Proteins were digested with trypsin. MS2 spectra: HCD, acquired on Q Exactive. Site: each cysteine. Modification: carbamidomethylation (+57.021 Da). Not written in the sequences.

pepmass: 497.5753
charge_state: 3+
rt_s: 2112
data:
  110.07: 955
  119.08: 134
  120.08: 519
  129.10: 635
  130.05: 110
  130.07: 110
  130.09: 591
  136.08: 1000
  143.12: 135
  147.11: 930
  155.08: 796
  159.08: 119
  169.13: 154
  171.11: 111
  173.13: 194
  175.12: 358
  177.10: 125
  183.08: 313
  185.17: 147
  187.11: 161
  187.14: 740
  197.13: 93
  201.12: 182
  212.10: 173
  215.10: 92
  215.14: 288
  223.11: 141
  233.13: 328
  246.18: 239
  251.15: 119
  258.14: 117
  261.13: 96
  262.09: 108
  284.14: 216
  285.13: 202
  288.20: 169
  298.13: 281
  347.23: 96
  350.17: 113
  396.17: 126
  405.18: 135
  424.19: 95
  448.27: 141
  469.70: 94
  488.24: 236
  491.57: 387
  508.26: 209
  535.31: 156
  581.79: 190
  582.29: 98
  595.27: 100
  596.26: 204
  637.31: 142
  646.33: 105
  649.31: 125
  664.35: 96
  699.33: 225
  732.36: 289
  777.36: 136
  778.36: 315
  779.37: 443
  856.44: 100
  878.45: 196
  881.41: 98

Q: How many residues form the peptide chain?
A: The peptide is 13 residues long.

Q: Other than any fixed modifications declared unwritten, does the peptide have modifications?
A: No, nothing to report.

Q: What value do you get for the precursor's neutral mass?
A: By the relation M = (m/z − 1.00728) × 3, M is 1489.704 Da.

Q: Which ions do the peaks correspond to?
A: y_1 +K = 147.11; y_2 +V = 246.18; y_3 +T = 347.23; y_4 +T = 448.27; y_5 +S = 535.31; y_6 +E = 664.35; y_7 +D = 779.37; y_8 +V = 878.45; y_9(2+) +H = 508.26; y_10(2+) +F = 581.79; y_1-H2O = 129.10; y_1-NH3 = 130.09; y_11-H2O(2+) = 637.31; b_2-NH3 = 183.08; b_5-H2O = 595.27; b_5-H2O(2+) = 298.13; b_7-H2O(2+) = 405.18; b_8-H2O(2+) = 469.70; parent-H2O(3+) = 491.57; internal-TV-CO = 173.13; internal-VD-CO = 187.11; internal-TV = 201.12; internal-VD = 215.10; internal-FH = 285.13; immonium H = 110.07; immonium F = 120.08

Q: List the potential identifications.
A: QAEFHVDESTTVK (confident)

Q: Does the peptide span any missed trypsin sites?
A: None.

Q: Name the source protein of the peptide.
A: Alpha-1-antitrypsin 1-5 (Serpina1e, Q00898), residues 223 to 235.

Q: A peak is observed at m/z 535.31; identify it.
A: The ion y_5 accounts for m/z 535.31: the last 5 residues (STTVK), charge 1+.

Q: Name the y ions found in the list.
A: y1, y2, y3, y4, y5, y6, y7, y8, y9 and y10.